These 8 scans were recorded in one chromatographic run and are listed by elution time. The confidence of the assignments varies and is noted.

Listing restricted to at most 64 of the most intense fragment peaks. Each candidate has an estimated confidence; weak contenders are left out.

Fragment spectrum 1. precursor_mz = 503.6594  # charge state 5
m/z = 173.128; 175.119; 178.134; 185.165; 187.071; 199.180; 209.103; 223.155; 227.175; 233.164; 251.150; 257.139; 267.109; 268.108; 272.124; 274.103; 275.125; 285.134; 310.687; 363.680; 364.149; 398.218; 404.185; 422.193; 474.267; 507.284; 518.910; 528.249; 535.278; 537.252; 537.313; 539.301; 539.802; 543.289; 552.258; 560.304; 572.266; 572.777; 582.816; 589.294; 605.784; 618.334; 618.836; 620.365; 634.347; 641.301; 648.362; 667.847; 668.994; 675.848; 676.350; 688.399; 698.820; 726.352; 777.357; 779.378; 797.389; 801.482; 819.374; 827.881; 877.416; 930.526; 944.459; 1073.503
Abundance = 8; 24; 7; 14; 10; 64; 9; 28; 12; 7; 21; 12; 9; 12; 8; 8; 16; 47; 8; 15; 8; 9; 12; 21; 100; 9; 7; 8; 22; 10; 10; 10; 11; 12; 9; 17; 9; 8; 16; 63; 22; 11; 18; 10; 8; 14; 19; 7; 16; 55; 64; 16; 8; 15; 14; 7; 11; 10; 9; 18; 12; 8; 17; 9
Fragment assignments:
- y1 +R, 175.119
- y4 +GIE, 474.267
- y5 +N[Deamidated], 589.294
- y6 +H, 726.352
- y6(2+), 363.680
- y7 +A, 797.389
- y8 +F, 944.459
- y9 +E, 1073.503
- y9(2+), 537.252
- y10(2+) +H, 605.784
- y11(2+) +A, 641.301
- y14(2+) +SAN, 777.357
- y15(2+) +T, 827.881
- y15(3+), 552.258
- y16(2+) +V, 877.416
- b2 +LL, 227.175
- b5 +FHH, 648.362
- y5-NH3, 572.266
- y7-H2O, 779.378
- y9-H2O(2+), 528.249
- y15-NH3(2+), 819.374
- a2, 199.180
- a5, 620.365
- int(AH), 209.103
- int(HI-CO), 223.155
- int(HI), 251.150
- int(FH-CO), 257.139
- int(HE), 267.109
- int(HH), 275.125
- int(FH), 285.134
- int(LFH), 398.218
- int(FHH), 422.193
- int(LFHH), 535.278
Peptide call: LLFHHIVTSANAHEFAHN[Deamidated]GIER
Estimated confidence: 99%
Modified residues: deamidation on N18
Matched intensity: 62%
Backbone bonds with an ion: 14 of 21
Neutral mass: 2513.261 Da

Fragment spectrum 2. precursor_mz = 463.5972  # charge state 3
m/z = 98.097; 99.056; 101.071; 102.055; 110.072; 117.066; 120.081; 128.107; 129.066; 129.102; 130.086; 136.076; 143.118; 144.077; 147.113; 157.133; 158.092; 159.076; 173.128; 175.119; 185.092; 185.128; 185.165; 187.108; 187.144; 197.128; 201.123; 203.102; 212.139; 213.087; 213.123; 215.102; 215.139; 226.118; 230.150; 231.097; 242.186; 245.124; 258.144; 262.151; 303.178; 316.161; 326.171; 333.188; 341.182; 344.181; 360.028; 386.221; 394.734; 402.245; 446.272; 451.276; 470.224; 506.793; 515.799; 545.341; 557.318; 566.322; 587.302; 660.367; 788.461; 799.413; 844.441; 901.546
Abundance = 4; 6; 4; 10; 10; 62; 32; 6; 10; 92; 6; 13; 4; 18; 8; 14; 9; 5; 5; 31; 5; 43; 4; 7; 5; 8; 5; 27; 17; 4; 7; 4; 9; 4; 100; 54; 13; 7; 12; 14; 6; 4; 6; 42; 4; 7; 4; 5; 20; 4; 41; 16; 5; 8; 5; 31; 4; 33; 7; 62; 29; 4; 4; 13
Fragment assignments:
- y1 +R, 175.119
- y2 +S, 262.151
- y3 +A, 333.188
- y4 +L, 446.272
- y5 +V, 545.341
- y6 +D, 660.367
- y7 +K, 788.461
- y7(2+), 394.734
- y8 +I, 901.546
- y8(2+), 451.276
- y9(2+) +E, 515.799
- y10(2+) +T, 566.322
- b2 +[Carbamidomethyl]-SL, 258.144
- b7, 844.441
- y1-NH3, 158.092
- y2-NH3, 245.124
- y3-NH3, 316.161
- y7-NH3(2+), 386.221
- y9-H2O(2+), 506.793
- y10-H2O(2+), 557.318
- b3-H2O, 341.182
- b4-H2O, 470.224
- a1, 117.066
- a2, 230.150
- int(LA-CO), 157.133
- int(AS), 159.076
- int(LA), 185.128
- int(DV-CO), 187.108
- int(LT-CO), 187.144
- int(LT-H2O), 197.128
- int(TE-CO), 203.102
- int(TE-H2O), 213.087
- int(DV), 215.102
- int(LT), 215.139
- int(TE), 231.097
- int(IK), 242.186
- int(LTE-H2O), 326.171
- int(LTE), 344.181
- imm E, 102.055
Peptide call: [Carbamidomethyl]-SLTEIKDVLASR
Estimated confidence: 65%
Neutral mass: 1387.770 Da

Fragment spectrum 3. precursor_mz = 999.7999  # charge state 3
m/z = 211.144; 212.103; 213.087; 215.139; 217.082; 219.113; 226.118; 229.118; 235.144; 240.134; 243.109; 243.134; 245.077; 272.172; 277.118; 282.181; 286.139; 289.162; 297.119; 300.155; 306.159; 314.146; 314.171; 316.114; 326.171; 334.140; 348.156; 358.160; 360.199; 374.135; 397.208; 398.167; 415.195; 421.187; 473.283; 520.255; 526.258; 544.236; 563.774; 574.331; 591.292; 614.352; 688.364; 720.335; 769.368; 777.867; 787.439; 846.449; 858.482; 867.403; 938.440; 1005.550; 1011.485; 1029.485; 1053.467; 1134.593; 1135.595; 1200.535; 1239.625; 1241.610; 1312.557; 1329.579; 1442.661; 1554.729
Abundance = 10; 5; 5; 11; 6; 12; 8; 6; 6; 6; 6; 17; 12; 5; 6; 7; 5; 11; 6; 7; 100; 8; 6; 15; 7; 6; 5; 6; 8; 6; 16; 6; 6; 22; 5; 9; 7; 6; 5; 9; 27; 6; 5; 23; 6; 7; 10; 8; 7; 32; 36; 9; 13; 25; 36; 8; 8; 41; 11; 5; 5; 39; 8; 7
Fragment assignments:
- y2 +MR, 306.159
- y3 +D, 421.187
- y4 +V, 520.255
- y5 +A, 591.292
- y6 +E, 720.335
- y7 +F, 867.403
- y8 +A, 938.440
- y9 +D, 1053.467
- y10 +F, 1200.535
- y11 +E, 1329.579
- y12 +I, 1442.661
- b3 +ANQ, 314.146
- b4 +T, 415.195
- b5 +E, 544.236
- b9, 1029.485
- b10(2+) +P, 563.774
- b11 +I, 1239.625
- b14 +ADE, 1554.729
- b14(2+), 777.867
- y11-NH3, 1312.557
- b3-NH3, 297.119
- b4-NH3, 398.167
- int(PI), 211.144
- int(EL-CO), 215.139
- int(DE-CO), 217.082
- int(AF), 219.113
- int(LD), 229.118
- int(NQ), 243.109
- int(EL), 243.134
- int(DE), 245.077
- int(EF), 277.118
- int(PIA), 282.181
- int(AVD), 286.139
- int(IAD), 300.155
- int(ADE), 316.114
- int(FDA), 334.140
- int(AFE), 348.156
- int(ELD), 358.160
- int(PIAD), 397.208
Peptide call: ANQTELDKEPIADEIEFDAFEAVDMR with an M+1 precursor
Estimated confidence: 99%
Modified residues: none
Matched intensity: 77%
Backbone bonds with an ion: 17 of 25
Neutral mass: 2996.378 Da (M+1 peak)

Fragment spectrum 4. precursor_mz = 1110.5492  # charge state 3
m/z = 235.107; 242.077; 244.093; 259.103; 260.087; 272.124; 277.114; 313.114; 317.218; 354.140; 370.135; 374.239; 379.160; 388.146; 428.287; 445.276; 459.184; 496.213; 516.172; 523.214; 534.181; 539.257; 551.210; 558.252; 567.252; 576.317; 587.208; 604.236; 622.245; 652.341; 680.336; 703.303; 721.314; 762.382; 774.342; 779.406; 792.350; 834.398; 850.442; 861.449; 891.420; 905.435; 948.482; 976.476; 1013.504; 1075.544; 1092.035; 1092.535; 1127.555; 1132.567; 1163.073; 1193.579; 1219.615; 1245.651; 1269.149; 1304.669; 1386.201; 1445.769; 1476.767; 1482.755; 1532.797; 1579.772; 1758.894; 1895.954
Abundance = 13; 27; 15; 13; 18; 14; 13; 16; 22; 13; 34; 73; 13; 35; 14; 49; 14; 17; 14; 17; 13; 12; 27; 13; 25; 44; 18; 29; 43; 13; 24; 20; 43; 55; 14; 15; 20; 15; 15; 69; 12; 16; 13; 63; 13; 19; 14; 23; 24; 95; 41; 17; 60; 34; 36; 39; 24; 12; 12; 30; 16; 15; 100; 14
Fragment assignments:
- y3 +LGK, 317.218
- y4 +G, 374.239
- y5 +A, 445.276
- y6 +M, 576.317
- y8 +GE, 762.382
- y9 +V, 861.449
- y10 +D, 976.476
- y12 +GV, 1132.567
- y13 +I, 1245.651
- y15 +SL, 1445.769
- y16 +S, 1532.797
- y18 +PE, 1758.894
- y19 +H, 1895.954
- y19(2+), 948.482
- y22(2+) +ASE, 1092.035
- y24(2+) +AA, 1163.073
- y25(2+) +L, 1219.615
- y26(2+) +V, 1269.149
- y28(2+) +YA, 1386.201
- y32(2+), 1579.772
- b6, 558.252
- b7 +Y, 721.314
- b8 +A, 792.350
- b9 +V, 891.420
- b11 +LA, 1075.544
- b17(2+), 834.398
- b23(2+), 1127.555
- b7-H2O, 703.303
- b8-H2O, 774.342
- int(YA), 235.107
- int(N[Deamidated]GS-H2O), 242.077
- int(N[Deamidated]GS), 260.087
- int(VN[Deamidated]G), 272.124
- int(SEH), 354.140
- int(SQY), 379.160
- int(N[Deamidated]GSQ), 388.146
- y22(2+) isotope, 1092.535
Peptide call: AVN[Deamidated]GSQYAVLAAASEHPESSLIGVDVGEMAGLGK with an M+1 precursor
Estimated confidence: 85%
Modified residues: deamidation on N3
Matched intensity: 69%
Backbone bonds with an ion: 23 of 33
Neutral mass: 3328.626 Da (M+1 peak)

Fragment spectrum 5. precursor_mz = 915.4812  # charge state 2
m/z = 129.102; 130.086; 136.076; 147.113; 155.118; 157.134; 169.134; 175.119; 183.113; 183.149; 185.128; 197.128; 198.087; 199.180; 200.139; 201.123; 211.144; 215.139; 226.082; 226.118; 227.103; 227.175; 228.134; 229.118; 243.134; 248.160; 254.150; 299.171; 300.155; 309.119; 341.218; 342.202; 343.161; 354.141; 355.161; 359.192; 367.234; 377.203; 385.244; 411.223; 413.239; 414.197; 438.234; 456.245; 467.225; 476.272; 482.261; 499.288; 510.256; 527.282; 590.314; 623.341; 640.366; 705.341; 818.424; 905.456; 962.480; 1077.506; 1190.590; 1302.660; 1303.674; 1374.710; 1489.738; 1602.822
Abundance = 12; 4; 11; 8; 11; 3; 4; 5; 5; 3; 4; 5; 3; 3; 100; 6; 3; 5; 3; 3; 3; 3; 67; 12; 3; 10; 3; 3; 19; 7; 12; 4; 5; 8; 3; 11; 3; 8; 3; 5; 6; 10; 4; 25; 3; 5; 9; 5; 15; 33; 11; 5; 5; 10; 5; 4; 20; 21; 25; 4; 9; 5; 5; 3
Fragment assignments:
- y1 +K, 147.113
- y2 +T, 248.160
- y3 +E, 377.203
- y4 +V, 476.272
- y5 +N, 590.314
- y6 +D, 705.341
- y7 +I, 818.424
- y8 +S, 905.456
- y9 +G, 962.480
- y10 +D, 1077.506
- y11 +L, 1190.590
- y12 +I, 1303.674
- y13 +A, 1374.710
- y14 +D, 1489.738
- y15 +I, 1602.822
- b2 +[Carbamidomethyl]-GI, 228.134
- b3 +I, 341.218
- b4 +D, 456.245
- b5 +A, 527.282
- b6 +I, 640.366
- y1-H2O, 129.102
- y1-NH3, 130.086
- y3-H2O, 359.192
- b4-H2O, 438.234
- a2, 200.139
- a5, 499.288
- int(AI-CO), 157.134
- int(SI-H2O), 183.113
- int(AI), 185.128
- int(II-CO), 199.180
- int(SI), 201.123
- int(II), 227.175
- int(ID), 229.118
- int(IDA), 300.155
- int(IID), 342.202
- int(IDN), 343.161
- int(IIDA), 413.239
Peptide call: [Carbamidomethyl]-GIIDAILDGSIDNVETK
Estimated confidence: 65%
Neutral mass: 1828.948 Da

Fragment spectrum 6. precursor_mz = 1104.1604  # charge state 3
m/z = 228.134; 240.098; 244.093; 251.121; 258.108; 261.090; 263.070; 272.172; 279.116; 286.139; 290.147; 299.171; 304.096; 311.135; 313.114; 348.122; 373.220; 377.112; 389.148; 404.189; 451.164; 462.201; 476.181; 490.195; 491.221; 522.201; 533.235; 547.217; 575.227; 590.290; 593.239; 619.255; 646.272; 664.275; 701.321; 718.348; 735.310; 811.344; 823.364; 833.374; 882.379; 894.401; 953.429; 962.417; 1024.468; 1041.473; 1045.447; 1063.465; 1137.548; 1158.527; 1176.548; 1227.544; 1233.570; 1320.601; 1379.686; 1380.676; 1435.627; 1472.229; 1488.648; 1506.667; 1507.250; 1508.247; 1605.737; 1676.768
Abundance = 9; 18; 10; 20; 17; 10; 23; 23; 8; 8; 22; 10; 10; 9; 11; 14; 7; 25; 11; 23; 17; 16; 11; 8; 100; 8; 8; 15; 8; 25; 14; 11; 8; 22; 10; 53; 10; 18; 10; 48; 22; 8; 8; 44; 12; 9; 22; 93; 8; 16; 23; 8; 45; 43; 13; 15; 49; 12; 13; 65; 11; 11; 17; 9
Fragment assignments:
- y2 +DR, 290.147
- y3 +N, 404.189
- y4 +S, 491.221
- y5 +V, 590.290
- y6 +Q, 718.348
- y7 +D, 833.374
- y8 +E, 962.417
- y9 +T, 1063.465
- y10 +L, 1176.548
- y11 +G, 1233.570
- y12 +S, 1320.601
- y13 +D, 1435.627
- y14 +A, 1506.667
- y15 +V, 1605.737
- y16 +A, 1676.768
- b2 +FM, 279.116
- b4 +GD, 451.164
- b5 +A, 522.201
- b6 +A, 593.239
- b7 +A, 664.275
- b8 +F, 811.344
- b9 +A, 882.379
- b10 +Y, 1045.447
- b11 +I, 1158.527
- y6-NH3, 701.321
- y14-H2O, 1488.648
- y17-NH3(2+), 894.401
- b6-H2O, 575.227
- b12-H2O, 1227.544
- a2, 251.121
- int(QV), 228.134
- int(EQ-H2O), 240.098
- int(DQ), 244.093
- int(EQ), 258.108
- int(ME), 261.090
- int(VAD), 286.139
- int(QAV), 299.171
- int(MGD), 304.096
- int(SME), 348.122
- int(MEQ), 389.148
- int(SMEQ), 476.181
Peptide call: FMGDAAAFAYISMEQAVADSGLTEDQVSNDR with an M+1 precursor
Estimated confidence: 98%
Modified residues: none
Matched intensity: 78%
Backbone bonds with an ion: 24 of 30
Neutral mass: 3309.459 Da (M+1 peak)

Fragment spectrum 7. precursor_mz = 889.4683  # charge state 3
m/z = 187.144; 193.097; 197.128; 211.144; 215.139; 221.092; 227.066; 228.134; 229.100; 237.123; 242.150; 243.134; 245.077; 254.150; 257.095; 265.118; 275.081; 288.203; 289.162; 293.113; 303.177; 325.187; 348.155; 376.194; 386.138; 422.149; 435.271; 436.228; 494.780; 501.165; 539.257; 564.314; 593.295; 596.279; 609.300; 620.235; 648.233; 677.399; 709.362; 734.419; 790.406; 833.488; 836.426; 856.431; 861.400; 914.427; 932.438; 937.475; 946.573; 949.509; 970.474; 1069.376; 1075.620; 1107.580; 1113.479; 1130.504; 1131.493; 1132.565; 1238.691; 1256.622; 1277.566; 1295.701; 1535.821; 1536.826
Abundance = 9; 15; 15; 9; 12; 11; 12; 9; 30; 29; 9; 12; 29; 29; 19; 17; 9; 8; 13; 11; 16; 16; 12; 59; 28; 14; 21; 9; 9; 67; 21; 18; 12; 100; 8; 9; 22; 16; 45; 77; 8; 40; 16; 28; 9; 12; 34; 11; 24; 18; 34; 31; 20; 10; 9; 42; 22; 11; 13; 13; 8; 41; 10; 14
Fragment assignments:
- y2 +IR, 288.203
- y3 +F, 435.271
- y4 +E, 564.314
- y5 +L, 677.399
- y6 +G, 734.419
- y7 +V, 833.488
- y8 +L, 946.573
- y9 +E, 1075.620
- y11 +GY, 1295.701
- b2 +QL, 242.150
- b7, 861.400
- b8 +A, 932.438
- b12, 1256.622
- b3-H2O, 325.187
- b8-H2O, 914.427
- int(VGA), 228.134
- int(PVG), 254.150
Peptide call: QLTEM[Oxidation]LEAPVGALGYELVGLEFIR with an M+2 precursor
Estimated confidence: 99%
Modified residues: oxidation on M5
Matched intensity: 29%
Backbone bonds with an ion: 13 of 23
Neutral mass: 2665.383 Da (M+2 peak)

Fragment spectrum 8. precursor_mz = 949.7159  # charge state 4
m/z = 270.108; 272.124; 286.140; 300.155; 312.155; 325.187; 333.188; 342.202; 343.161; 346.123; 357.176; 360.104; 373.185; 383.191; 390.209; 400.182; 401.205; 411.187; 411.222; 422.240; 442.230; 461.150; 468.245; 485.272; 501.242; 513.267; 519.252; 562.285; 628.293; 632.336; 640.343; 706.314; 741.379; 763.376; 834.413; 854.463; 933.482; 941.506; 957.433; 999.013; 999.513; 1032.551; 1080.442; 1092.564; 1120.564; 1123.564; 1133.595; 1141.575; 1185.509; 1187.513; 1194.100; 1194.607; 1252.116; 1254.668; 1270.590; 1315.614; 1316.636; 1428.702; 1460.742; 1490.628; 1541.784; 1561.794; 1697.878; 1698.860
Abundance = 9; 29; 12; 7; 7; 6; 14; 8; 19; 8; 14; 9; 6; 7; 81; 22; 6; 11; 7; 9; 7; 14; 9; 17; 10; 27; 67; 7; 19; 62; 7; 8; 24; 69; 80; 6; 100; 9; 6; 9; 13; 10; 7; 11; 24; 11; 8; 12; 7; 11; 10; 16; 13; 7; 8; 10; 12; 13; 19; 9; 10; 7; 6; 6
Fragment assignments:
- y3 +TGR, 333.188
- y4 +G, 390.209
- y5 +E, 519.252
- y6 +L, 632.336
- y7 +M, 763.376
- y8 +A, 834.413
- y9 +V, 933.482
- y10 +V, 1032.551
- y11 +T, 1133.595
- y14 +PTE, 1460.742
- y15 +T, 1561.794
- y16 +H, 1698.860
- y24(2+), 1270.590
- b3 +AAE, 272.124
- b4 +A, 343.161
- b5 +G, 400.182
- b6 +I, 513.267
- b7 +D, 628.293
- b8 +I, 741.379
- b9 +L, 854.463
- b12 +DTA, 1141.575
- b13 +I, 1254.668
- y4-NH3, 373.185
- y5-H2O, 501.242
- b12-H2O, 1123.564
- a6, 485.272
- int(GID), 286.140
- int(TPT), 300.155
- int(IDI), 342.202
- int(AGID), 357.176
- int(LDTA), 401.205
Peptide call: AAEAGIDILDTAISSMSQTYGHTPTETVVAMLEGTGR with an M+2 precursor
Estimated confidence: 99%
Modified residues: none
Matched intensity: 71%
Backbone bonds with an ion: 21 of 36
Neutral mass: 3794.834 Da (M+2 peak)

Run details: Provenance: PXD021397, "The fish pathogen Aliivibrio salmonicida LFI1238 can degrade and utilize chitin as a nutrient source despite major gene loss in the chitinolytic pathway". Sample from Aliivibrio salmonicida LFI1238. Conditions of this sample: strain: LFI1238; medium: minimal medium with 1% beta-chitin as sole carbon source; time: mid-exponential phase. enzyme=trypsin. Note that the data were acquired on Q Exactive with HCD fragmentation.